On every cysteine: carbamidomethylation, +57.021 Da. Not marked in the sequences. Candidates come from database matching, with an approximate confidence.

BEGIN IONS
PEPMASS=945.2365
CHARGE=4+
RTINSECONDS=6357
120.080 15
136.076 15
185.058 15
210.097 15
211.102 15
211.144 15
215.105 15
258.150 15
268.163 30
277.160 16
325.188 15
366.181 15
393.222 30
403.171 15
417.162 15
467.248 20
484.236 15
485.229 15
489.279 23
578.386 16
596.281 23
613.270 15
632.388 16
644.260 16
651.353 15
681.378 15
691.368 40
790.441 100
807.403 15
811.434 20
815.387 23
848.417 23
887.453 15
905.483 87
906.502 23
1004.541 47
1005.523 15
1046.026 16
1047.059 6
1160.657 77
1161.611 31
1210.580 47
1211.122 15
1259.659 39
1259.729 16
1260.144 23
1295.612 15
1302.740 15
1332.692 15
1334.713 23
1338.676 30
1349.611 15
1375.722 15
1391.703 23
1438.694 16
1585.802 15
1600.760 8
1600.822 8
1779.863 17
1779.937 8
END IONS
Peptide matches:
#1 TGEEWLVTVADREAHIPSVAEEVVGVVDVTTLNSR 0.90
Elemental formula: C164H265N45O57
Calculated mass: 3776.9221 Da
Precursor error: -1.4 ppm
Bonds covered: 11 of 34
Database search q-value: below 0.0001
Observed mass: 3776.917 Da
Peak labels: b4 = 417.162, y4 = 489.279, y6 = 691.368, y7 = 790.441, b22³⁺ = 807.403, b7 = 815.387, y8-H2O = 887.453, y8 = 905.483, y9 = 1004.541, b19²⁺ = 1046.026, b22²⁺ = 1210.580, y23²⁺ = 1211.122, b23²⁺ = 1260.144, b30-H2O²⁺ = 1585.802

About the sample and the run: The origin of the sample is Cyprinus carpio. The study examines how common carp skin mucus proteins change after exposure to the ciliate parasite Ichthyophthirius multifiliis. Fish were exposed by cohabitation with naturally infected gourami, and their skin mucus was sampled at 1 and 9 days post-exposure, alongside non-exposed controls (3 fish per group). The sample: material: skin mucus; treatment: non-exposed control; group: non-exposed control. For digestion, trypsin was used. Note that the instrument was TripleTOF 5600.